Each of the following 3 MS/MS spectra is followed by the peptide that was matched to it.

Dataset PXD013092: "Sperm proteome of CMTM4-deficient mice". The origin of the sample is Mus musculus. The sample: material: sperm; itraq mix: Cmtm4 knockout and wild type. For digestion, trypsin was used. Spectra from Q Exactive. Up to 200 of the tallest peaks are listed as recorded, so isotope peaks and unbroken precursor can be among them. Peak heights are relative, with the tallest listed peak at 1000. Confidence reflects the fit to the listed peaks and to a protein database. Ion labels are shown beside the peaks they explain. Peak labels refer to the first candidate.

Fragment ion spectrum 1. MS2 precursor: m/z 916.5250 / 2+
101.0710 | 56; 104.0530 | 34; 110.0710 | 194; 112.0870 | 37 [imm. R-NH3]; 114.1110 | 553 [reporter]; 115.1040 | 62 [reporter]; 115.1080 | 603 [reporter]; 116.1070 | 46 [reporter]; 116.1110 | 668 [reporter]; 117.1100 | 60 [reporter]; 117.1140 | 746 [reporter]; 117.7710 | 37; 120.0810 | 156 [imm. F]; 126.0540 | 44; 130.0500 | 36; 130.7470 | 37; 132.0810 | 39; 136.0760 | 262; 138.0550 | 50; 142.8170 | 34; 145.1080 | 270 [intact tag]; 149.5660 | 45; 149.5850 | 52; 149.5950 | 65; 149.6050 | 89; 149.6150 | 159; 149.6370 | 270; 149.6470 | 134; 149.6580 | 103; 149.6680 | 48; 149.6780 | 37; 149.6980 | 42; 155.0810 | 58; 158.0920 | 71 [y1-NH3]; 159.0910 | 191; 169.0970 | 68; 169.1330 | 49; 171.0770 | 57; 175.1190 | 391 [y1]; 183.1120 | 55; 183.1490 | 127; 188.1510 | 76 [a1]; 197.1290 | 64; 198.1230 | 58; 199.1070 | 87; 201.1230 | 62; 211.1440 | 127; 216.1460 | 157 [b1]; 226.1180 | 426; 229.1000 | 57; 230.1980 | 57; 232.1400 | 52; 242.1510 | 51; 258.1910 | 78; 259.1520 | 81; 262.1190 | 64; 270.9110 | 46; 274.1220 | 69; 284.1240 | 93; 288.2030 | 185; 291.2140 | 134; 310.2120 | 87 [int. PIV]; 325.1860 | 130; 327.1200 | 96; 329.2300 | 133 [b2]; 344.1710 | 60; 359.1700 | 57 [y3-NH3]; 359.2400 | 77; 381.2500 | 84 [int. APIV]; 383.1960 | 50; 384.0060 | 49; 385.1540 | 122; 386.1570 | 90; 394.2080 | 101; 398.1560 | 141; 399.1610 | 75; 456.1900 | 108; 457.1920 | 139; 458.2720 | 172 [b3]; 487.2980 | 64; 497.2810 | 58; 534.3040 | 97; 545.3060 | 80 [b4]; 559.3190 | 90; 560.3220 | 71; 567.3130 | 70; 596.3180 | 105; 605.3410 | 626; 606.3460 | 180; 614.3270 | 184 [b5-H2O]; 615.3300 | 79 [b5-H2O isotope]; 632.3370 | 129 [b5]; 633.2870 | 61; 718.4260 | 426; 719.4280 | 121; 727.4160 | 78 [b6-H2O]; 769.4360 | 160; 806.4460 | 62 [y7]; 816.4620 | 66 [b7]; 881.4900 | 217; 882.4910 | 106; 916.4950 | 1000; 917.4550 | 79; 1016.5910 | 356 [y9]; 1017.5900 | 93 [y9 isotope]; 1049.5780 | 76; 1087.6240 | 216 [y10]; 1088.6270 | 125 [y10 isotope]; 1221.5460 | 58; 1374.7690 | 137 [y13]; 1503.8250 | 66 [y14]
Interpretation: [+144.1021]-ALESSIAPIVIFASNR, firm, 99%
Formula: C80[13C]3H138N21[15N]O24
Explained intensity: 40%
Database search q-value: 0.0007
Organism: Mus musculus
Residues whose order the peaks leave open: P8-I9, V10-N15

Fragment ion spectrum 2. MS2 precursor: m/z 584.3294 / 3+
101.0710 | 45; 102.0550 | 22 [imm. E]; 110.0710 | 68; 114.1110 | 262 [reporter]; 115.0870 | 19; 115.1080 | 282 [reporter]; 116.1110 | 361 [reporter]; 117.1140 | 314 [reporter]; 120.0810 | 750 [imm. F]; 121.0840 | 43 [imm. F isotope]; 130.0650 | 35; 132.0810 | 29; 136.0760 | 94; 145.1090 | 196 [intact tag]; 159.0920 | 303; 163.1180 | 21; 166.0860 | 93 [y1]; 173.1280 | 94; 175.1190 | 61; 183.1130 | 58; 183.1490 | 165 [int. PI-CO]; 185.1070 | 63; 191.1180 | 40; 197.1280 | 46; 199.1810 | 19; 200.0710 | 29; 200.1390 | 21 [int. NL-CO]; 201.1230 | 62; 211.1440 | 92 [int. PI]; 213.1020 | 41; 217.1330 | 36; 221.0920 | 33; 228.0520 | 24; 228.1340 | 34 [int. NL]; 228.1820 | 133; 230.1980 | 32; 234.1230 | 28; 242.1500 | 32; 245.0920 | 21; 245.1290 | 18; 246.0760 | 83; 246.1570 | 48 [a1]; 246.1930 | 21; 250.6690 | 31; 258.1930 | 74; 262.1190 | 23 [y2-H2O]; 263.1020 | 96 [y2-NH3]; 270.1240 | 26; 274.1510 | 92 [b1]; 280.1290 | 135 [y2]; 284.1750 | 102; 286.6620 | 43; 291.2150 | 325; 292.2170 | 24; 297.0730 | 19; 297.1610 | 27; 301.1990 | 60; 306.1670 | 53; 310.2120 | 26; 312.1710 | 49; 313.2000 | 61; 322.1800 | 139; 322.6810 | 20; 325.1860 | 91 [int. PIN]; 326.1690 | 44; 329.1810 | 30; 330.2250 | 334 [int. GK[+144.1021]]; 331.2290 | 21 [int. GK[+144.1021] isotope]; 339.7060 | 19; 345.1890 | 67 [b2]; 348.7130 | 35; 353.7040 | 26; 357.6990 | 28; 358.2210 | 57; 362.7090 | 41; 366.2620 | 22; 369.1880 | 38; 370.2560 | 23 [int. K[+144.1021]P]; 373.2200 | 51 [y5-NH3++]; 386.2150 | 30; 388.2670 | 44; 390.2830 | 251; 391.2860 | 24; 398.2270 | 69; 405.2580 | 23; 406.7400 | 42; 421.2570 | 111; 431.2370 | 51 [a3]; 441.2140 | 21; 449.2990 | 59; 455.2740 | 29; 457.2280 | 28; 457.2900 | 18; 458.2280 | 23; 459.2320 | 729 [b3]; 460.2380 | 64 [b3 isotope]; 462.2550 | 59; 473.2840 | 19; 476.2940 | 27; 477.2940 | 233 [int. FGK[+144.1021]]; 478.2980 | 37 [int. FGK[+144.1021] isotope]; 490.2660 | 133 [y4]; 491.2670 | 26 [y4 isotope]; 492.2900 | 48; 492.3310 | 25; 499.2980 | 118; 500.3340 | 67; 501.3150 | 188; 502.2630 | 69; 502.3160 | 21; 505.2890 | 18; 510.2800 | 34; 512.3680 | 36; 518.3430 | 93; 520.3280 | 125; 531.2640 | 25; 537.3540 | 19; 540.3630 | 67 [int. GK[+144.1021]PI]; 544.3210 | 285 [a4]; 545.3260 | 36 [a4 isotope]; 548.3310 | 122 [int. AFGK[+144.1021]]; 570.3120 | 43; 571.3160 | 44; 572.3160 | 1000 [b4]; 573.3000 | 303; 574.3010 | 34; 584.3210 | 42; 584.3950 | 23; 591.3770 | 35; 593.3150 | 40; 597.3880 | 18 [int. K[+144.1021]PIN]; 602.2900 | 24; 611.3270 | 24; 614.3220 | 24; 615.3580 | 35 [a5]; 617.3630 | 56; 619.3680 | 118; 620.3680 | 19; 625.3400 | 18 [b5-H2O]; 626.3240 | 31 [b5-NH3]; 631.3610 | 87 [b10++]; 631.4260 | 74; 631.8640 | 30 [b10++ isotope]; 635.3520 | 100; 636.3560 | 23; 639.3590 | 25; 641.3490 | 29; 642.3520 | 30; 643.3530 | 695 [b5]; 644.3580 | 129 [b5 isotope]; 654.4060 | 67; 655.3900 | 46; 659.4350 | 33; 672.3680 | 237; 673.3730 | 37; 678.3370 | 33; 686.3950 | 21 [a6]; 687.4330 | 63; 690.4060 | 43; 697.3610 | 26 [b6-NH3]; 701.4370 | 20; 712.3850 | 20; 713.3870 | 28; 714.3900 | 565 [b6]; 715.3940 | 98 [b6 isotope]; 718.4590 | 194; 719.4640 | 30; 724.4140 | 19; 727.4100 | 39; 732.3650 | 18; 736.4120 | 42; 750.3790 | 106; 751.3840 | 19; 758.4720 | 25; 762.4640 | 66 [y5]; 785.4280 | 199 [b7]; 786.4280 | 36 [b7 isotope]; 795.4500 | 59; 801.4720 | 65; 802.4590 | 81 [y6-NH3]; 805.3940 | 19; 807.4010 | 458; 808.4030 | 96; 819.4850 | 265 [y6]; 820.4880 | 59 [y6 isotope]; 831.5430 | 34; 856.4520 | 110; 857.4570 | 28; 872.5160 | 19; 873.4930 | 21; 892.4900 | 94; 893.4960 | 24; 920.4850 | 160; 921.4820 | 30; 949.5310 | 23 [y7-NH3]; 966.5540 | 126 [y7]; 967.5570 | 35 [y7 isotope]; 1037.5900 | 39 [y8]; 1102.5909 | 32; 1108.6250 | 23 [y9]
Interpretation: [+144.1021]-EANLAAAFGK[+144.1021]PINF, firm, 99%
Formula: C76[13C]6H127N19[15N]2O21
Explained intensity: 52%
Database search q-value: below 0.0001
Organism: Mus musculus
Residues whose order the peaks leave open: P11-I12

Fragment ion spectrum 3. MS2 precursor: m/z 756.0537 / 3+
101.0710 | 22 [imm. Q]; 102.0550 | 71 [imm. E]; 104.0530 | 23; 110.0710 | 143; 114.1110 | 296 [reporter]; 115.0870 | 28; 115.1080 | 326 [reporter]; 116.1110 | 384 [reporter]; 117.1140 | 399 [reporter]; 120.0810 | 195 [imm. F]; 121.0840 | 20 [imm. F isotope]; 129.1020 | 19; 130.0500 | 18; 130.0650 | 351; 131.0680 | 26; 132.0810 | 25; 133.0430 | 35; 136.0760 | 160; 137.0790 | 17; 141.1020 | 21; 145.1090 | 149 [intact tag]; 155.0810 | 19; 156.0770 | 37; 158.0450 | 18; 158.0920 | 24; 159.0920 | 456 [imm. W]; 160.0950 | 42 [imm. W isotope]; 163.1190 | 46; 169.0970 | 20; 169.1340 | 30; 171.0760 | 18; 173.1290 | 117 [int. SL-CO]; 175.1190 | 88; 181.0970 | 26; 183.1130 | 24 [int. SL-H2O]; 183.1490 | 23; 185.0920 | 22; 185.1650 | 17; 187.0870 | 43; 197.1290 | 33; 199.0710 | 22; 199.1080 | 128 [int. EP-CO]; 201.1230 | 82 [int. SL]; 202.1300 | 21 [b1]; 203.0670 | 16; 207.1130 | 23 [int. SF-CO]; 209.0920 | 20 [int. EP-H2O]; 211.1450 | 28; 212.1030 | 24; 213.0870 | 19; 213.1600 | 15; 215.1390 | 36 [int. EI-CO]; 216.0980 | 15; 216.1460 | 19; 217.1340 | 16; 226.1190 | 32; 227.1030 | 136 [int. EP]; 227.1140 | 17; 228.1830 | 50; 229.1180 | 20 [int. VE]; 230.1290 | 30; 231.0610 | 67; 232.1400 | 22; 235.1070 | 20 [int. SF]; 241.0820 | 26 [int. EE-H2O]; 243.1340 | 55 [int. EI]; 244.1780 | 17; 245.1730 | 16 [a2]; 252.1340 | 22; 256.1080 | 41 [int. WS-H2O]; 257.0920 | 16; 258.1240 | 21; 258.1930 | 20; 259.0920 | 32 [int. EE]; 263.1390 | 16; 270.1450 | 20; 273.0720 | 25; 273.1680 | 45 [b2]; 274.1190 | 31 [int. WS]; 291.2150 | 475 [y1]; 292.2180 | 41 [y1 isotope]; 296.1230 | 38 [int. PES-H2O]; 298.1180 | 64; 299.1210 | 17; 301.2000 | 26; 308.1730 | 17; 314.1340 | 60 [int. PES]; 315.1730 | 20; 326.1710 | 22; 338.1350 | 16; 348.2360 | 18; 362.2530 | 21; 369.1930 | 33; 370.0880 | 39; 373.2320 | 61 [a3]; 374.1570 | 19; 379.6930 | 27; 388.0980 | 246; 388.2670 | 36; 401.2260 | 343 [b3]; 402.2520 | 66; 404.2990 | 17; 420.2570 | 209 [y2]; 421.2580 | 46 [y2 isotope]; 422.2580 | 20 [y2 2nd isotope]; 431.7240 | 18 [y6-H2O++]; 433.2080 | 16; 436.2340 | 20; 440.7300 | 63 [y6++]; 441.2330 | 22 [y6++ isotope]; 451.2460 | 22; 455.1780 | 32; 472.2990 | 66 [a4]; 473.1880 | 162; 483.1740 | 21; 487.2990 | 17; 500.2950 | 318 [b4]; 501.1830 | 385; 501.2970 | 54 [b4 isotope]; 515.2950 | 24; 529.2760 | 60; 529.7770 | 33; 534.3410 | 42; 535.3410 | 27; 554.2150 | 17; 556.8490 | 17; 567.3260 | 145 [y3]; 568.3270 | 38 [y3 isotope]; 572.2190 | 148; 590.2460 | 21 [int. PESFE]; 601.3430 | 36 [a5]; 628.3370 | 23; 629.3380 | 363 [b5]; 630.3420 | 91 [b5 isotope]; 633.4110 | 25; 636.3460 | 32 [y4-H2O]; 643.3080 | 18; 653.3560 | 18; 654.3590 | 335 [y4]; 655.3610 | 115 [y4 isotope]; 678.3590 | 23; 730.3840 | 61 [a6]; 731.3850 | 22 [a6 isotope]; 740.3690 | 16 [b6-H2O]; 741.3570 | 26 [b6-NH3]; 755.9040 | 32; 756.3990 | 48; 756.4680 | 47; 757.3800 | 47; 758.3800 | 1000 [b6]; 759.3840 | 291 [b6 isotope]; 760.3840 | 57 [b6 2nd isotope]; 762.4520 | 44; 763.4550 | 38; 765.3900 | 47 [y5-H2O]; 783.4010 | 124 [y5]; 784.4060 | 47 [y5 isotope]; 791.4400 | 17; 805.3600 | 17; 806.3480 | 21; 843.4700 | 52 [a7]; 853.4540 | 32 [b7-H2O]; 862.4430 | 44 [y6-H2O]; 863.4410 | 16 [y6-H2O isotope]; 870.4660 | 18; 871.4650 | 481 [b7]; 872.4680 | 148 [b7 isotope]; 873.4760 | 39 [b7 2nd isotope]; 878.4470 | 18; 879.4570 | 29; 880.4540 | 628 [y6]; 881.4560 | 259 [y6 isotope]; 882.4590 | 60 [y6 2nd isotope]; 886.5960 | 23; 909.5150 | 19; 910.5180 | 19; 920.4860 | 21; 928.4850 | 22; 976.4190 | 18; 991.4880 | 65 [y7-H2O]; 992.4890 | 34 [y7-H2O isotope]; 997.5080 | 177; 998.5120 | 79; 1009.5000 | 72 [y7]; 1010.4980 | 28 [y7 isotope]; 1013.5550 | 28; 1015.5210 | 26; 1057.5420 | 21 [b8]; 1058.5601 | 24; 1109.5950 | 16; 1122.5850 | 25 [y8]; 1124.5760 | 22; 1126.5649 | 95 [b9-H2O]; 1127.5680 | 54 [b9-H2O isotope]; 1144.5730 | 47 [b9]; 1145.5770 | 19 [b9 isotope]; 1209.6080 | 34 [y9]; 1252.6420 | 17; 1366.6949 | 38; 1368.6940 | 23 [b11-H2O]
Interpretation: [+144.1021]-GAQVEEIWSLEPESFEK[+144.1021], firm, 99%
Formula: C97[13C]6H156N22[15N]2O33
Explained intensity: 69%
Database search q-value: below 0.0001
Organism: Mus musculus
Residues whose order the peaks leave open: none